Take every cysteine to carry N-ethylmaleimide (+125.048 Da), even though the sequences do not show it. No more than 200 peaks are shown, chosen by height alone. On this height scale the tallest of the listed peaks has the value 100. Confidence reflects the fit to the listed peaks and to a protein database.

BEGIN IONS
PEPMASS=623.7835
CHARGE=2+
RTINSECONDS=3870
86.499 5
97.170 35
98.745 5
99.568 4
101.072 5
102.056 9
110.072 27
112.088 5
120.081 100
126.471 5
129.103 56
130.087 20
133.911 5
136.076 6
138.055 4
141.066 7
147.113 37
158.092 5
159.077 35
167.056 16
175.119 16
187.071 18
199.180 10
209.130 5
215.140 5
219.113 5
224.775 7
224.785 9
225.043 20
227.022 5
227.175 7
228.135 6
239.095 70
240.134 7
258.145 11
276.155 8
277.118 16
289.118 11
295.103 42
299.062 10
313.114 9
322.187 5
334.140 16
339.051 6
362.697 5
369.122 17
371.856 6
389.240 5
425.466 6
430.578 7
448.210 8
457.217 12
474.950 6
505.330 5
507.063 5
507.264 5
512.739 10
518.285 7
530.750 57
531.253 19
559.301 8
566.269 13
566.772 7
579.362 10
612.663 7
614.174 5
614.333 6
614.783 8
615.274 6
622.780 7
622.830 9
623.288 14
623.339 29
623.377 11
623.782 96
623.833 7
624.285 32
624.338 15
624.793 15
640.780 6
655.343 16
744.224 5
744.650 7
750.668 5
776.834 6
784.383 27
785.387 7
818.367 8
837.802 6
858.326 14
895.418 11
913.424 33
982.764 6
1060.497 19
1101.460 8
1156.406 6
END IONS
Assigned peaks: 147.113 = y1 +K, 276.155 = y2 +E, 389.240 = y3 +I, 518.285 = y4 +E, 655.343 = y5 +H, 784.383 = y6 +E, 913.424 = y7 +E, 457.217 = y7(2+), 1060.497 = y8 +F, 530.750 = y8(2+), 566.269 = y9(2+) +A, 187.071 = b2 +DA, 334.140 = b3 +F, 858.326 = b7, 129.103 = y1-H2O, 130.087 = y1-NH3, 258.145 = y2-H2O, 895.418 = y7-H2O, 448.210 = y7-H2O(2+), 159.077 = a2, 614.783 = parent-H2O(2+), 615.274 = parent-NH3(2+), 623.782 = parent(2+), 219.113 = internal AF, 277.118 = internal FE, 102.056 = E immonium, 110.072 = H immonium, 120.081 = F immonium, 531.253 = y8(2+) iso1, 566.772 = y9(2+) iso1, 624.285 = parent(2+) iso1, 624.793 = parent(2+) iso2, 785.387 = y6 iso1
Best candidate: DAFEEHEIEK
Confidence: 99%
PTMs: none | Elemental formula: C54H79N13O21 | Matched intensity: 55% | Backbone bonds with an ion: 9 of 9 | Organism: Drosophila melanogaster | Neutral mass: 1245.552 Da | Residues the ladder does not order: none

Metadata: The sample analysed here came from Drosophila melanogaster. Conditions of this sample: strain: S2R+; material: cells; genotype: control knockdown (lacZ dsRNA). Enzyme: trypsin. The measurements used Q Exactive Plus as the mass spectrometer and HCD for fragmentation.